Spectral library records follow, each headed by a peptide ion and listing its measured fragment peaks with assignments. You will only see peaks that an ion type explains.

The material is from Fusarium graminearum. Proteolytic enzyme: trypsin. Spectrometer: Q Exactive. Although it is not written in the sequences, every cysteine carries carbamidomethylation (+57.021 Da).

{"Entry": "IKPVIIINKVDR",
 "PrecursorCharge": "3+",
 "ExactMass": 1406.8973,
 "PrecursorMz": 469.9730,
 "mz": [175.120,242.187,290.146,310.213,372.725,389.217,389.582,423.295,429.266,485.807,517.312,535.341,536.382,583.868,614.326,631.354,744.439,857.524,953.578,970.607,1069.681],
 "intensity": [565,150,47,673,160,127,86,215,114,419,174,145,46,513,69,576,901,932,53,1000,160],
 "ann": ["y1","b2","y2","int. PVI","y6^2","y3","y10^3","int. PVII","y7^2","y8^2","y4","y9^2","int. PVIII","y10^2","y5-NH3","y5","y6","y7","y8-NH3","y8","y9"]}
Estimated confidence: 0.99

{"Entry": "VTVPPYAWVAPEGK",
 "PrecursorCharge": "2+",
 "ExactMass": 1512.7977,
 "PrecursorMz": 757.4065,
 "mz": [129.103,130.086,136.076,143.118,147.113,167.118,169.134,171.113,173.129,183.113,186.124,187.072,195.113,197.129,199.109,201.124,204.135,227.103,233.130,261.126,282.182,284.126,332.161,358.178,429.215,430.231,501.268,518.242,559.289,600.339,607.816,615.297,617.309,688.347,714.360,857.455,1013.557,1020.523,1117.573,1214.626],
 "intensity": [157,52,108,43,91,28,72,111,82,232,46,39,27,76,32,187,281,66,60,67,137,28,81,81,99,347,180,40,153,94,1000,85,37,56,153,86,106,89,193,252],
 "ann": ["y1-H2O","y1-NH3","Imm-Y","int. VA-CO","y1","int. PP-CO","int. VP-CO","int. VA","a2","b2-H2O","y2-H2O","int. EG","int. PP","int. VP","int. PE-CO","b2","y2","int. PE","int. PY-CO","int. PY","b3-H2O","int. PEG","int. PYA","int. PPY","int. PPYA","y4","y5","int. PYAW","y10^2","y6","y11^2","int. PPYAW","int. PYAWV","int. PYAWVA","int. PPYAWV","y8","b9","y9","y10","y11"]}
Estimated confidence: 0.99

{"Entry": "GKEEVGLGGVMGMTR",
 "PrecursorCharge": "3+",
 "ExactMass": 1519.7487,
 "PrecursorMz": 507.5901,
 "mz": [112.087,115.051,129.103,143.118,157.098,158.093,169.097,171.112,175.120,186.124,189.070,201.123,214.119,229.118,233.096,259.090,259.140,276.167,285.157,286.142,290.117,297.158,298.139,315.166,340.150,358.161,407.207,415.185,444.208,447.206,464.230,525.269,543.279,572.301,578.244,582.289,595.271,600.299,694.339,713.382,751.358,770.399,808.383,827.429,898.500,908.482,926.496],
 "intensity": [27,24,308,89,26,54,26,80,203,107,64,27,54,20,22,25,88,63,26,27,28,33,61,33,20,22,85,26,41,37,980,19,42,26,44,22,1000,113,52,44,81,35,235,199,31,28,70],
 "ann": ["Imm-R-NH3","int. GG","int. VG-CO","int. GL-CO","int. VG","y1-NH3","b2-NH3","int. GL","y1","b2","int. MG","int. EV-CO","int. GGV","int. EV","int. MT","int. EE","y2-NH3","y2","int. GLGG","int. EVG","int. GMT","b3-H2O","y5^2","b3","int. EEV-H2O","int. EEV","y3","int. EEVG","b4","y4-NH3","y4","b5-H2O","b5","a6","y5-NH3","b6-H2O","y5","b6","y6","b7","y7","b8","y8","b9","a10","b10-H2O","b10"]}
Estimated confidence: 0.99

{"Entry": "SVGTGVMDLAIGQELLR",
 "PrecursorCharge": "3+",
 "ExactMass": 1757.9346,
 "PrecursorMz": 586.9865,
 "mz": [129.102,157.097,157.134,159.077,159.113,171.113,175.120,185.129,186.088,187.108,198.088,201.124,216.099,229.118,244.130,247.075,271.177,288.203,299.172,300.156,315.131,315.166,320.693,345.176,353.182,360.160,371.192,384.188,401.288,402.200,403.166,414.752,428.212,473.271,483.261,501.268,512.318,513.300,530.331,614.299,641.362,658.390,697.396,698.391,699.376,715.411,729.323,747.332,811.471,828.496,842.410,860.413,882.503,899.533,931.450,1012.615,1127.646,1258.685],
 "intensity": [34,17,34,17,367,25,129,24,53,102,28,24,14,27,27,51,18,61,15,17,49,29,39,12,14,21,12,48,97,15,14,25,30,20,71,32,12,13,156,22,26,191,17,77,25,1000,54,97,16,411,45,29,18,233,13,70,76,75],
 "ann": ["int. VG-CO","int. VG","int. LA-CO","int. GT","a2","int. IG","y1","int. LA","int. GQ","b2","int. GTG-H2O","int. DL-CO","int. GTG","int. DL","b3","int. MD","y2-NH3","y2","int. IGQ","int. DLA","int. GQE","int. VGTG","y5-H2O^2","b4","int. QEL-H2O","int. MDL","int. QEL","b5-H2O","y3","b5","int. GVMD","y7^2","int. IGQE","a6","b6-H2O","b6","y4-H2O","y4-NH3","y4","b7-H2O","y5-NH3","y5","y6-H2O","y6-NH3","y13-NH3^2","y6","b8-H2O","b8","y7-NH3","y7","b9-H2O","b9","y8-NH3","y8","b10","y9","y10","y11"]}
Estimated confidence: 0.99

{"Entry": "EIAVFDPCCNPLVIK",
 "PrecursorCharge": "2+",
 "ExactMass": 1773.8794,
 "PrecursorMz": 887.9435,
 "mz": [129.103,130.086,143.118,147.113,171.113,183.150,185.129,211.145,215.140,219.150,225.124,230.097,235.108,243.135,247.145,258.091,260.198,263.103,296.161,310.213,314.172,318.182,325.187,359.266,362.172,385.245,395.229,413.241,418.120,433.209,485.219,532.166,550.786,569.403,629.220,683.451,742.299,1003.505,1100.562,1215.592,1362.657,1363.658,1461.720,1462.729],
 "intensity": [80,50,141,100,77,25,24,47,413,32,87,31,87,361,32,50,165,289,330,55,654,36,29,54,65,88,65,82,54,51,42,198,268,264,33,78,115,51,1000,268,268,278,50,58],
 "ann": ["y1-H2O","y1-NH3","int. AV-CO","y1","int. AV","int. PL-CO","int. IA","int. PL","a2","int. VF-CO","b2-H2O","int. PC-CO","int. FD-CO","b2","int. VF","int. PC","y2","int. FD","b3-H2O","int. PLV","b3","int. AVF","int. NPL","y3","int. VFD","a4","b4-H2O","b4","int. PCC","int. AVFD","int. CNPL","int. PCCN","y9^2","y5","int. PCCNP","y6","int. PCCNPL","y8","y9","y10","y11","y11 isotope","y12","y12 isotope"]}
Estimated confidence: 0.99